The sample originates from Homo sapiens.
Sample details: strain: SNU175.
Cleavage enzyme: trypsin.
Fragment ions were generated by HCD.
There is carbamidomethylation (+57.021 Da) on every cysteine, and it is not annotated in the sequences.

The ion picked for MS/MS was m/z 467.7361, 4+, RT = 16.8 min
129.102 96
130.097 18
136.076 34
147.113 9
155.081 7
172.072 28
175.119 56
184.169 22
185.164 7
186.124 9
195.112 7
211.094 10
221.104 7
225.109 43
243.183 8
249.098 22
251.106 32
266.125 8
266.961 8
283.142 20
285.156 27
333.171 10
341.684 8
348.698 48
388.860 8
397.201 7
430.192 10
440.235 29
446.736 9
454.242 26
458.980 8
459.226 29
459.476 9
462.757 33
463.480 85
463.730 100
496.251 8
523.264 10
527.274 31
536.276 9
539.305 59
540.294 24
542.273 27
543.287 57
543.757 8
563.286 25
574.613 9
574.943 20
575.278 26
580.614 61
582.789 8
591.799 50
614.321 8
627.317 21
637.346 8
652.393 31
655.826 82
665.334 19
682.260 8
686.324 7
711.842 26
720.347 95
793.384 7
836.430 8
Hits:
1. KDGKEGAEEIDRHVER (prob. 99%)
Modifications: none
Molecular formula: C76H126N26O29
Theoretical neutral mass: 1866.9184 Da
Mass error: -1.7 ppm
Explained intensity: 50%
Observed mass: 1866.915 Da
Order not fixed by the main ion series: I10-D11, H13-E15
What each peak is:
ion	m/z
y1	175.119
GK internal	186.124
b3-H2O	283.142
y5++	348.698
y6-H2O++	397.201
DGKE internal	430.192
y7-NH3++	454.242
y7++	462.757
parent-NH3++++	463.480
parent-NH3++++ isotope	463.730
y13+++	523.264
y8++	527.274
y4	540.294
y14+++	542.273
y15+++	580.614
y9-H2O++	582.789
y9++	591.799
y10++	627.317
y11++	655.826
y12-NH3++	711.842
y12++	720.347